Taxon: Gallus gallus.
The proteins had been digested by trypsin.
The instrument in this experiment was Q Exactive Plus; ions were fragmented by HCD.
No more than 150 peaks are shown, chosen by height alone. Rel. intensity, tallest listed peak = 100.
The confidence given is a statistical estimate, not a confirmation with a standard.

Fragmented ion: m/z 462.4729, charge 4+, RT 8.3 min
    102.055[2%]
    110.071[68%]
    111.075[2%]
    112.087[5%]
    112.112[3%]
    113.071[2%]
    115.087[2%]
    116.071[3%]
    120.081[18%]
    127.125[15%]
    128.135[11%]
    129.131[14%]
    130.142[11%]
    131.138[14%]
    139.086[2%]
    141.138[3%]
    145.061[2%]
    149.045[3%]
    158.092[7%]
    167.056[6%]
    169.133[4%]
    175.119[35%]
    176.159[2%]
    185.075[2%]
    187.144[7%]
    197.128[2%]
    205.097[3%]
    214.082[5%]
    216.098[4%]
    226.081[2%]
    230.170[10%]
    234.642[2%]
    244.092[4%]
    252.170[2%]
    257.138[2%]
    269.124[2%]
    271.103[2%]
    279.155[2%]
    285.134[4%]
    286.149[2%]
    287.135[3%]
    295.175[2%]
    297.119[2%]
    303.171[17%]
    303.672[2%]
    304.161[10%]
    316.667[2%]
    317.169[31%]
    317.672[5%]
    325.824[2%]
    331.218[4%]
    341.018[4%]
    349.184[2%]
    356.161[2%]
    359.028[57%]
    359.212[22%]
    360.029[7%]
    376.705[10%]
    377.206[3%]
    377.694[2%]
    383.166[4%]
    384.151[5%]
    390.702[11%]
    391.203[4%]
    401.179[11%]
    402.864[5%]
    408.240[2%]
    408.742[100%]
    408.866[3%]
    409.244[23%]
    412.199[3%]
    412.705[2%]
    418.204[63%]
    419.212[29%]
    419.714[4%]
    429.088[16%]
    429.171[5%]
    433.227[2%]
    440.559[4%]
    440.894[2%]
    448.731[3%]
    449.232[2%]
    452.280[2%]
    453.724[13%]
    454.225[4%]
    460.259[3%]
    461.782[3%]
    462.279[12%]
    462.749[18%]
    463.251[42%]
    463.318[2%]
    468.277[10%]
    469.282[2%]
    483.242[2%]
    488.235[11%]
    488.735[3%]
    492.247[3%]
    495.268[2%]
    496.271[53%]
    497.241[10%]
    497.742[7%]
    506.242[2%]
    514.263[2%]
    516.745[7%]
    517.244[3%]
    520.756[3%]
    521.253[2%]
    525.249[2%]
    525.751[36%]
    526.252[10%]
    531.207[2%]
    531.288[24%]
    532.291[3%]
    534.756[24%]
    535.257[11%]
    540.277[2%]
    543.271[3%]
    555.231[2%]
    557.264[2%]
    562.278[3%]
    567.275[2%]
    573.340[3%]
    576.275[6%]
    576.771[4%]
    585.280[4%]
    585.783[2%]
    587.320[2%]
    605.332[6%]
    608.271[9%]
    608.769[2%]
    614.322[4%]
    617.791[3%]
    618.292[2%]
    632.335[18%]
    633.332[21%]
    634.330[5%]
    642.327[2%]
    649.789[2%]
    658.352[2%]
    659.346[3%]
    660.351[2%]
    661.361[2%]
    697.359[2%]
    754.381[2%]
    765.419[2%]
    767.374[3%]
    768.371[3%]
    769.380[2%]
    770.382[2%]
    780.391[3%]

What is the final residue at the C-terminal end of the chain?
Arginine, written R.

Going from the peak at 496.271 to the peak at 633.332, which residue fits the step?
The gap amounts to 137.061; the matching residue is histidine (H) at residue mass 137.059.

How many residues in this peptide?
Peptide length = 14 residues.

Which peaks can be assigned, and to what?
175.119 [y1], 304.161 [y2], 418.204 [y3], 531.288 [y4], 632.335 [y5], 359.212 [b1], 496.271 [b2], 633.332 [b3], 317.169 [b3 2+], 780.391 [b4], 390.702 [b4 2+], 506.242 [b7 2+], 534.756 [b8 2+], 608.271 [b9 2+], 158.092 [y1-NH3], 286.149 [y2-H2O], 287.135 [y2-NH3], 401.179 [y3-NH3], 514.263 [y4-NH3], 614.322 [y5-H2O], 453.724 [b6-H2O 2+], 497.241 [b7-H2O 2+], 525.751 [b8-H2O 2+], 649.789 [b10-H2O 2+], 331.218 [a1], 468.277 [a2], 605.332 [a3], 145.061 [internal GS], 205.097 [internal FG], 216.098 [internal NE-CO], 226.081 [internal NE-H2O], 244.092 [internal NE], 257.138 [internal HF-CO], 285.134 [internal HF], 102.055 [imm(E)], 110.071 [imm(H)], 112.087 [imm(R-NH3)], 120.081 [imm(F)], 230.170 [intact tag], 127.125 [reporter ion], 128.135 [reporter ion], 129.131 [reporter ion], 130.142 [reporter ion], 131.138 [reporter ion], 111.075 [imm(H) isotope], 317.672 [b3 2+ isotope], 391.203 [b4 2+ isotope], 419.212 [y3 isotope], 454.225 [b6-H2O 2+ isotope], 469.282 [a2 isotope], 497.742 [b7-H2O 2+ isotope], 526.252 [b8-H2O 2+ isotope], 532.291 [y4 isotope], 535.257 [b8 2+ isotope], 608.769 [b9 2+ isotope], 634.330 [b3 isotope]

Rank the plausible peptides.
(tmt)-EHHFGSSGM(ox)TLNER
Match confidence: 99%

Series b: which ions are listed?
b1, b2, b3, b4, b7, b8 and b9.

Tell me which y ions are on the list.
y1, y2, y3, y4 and y5.

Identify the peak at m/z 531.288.
The ion at m/z 531.288 is y4, corresponding to the last 4 residues (LNER), charge 1+.

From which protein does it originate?
Thyroid hormone receptor associated protein 3 (THRAP3, F1NY54), residues 652 to 665.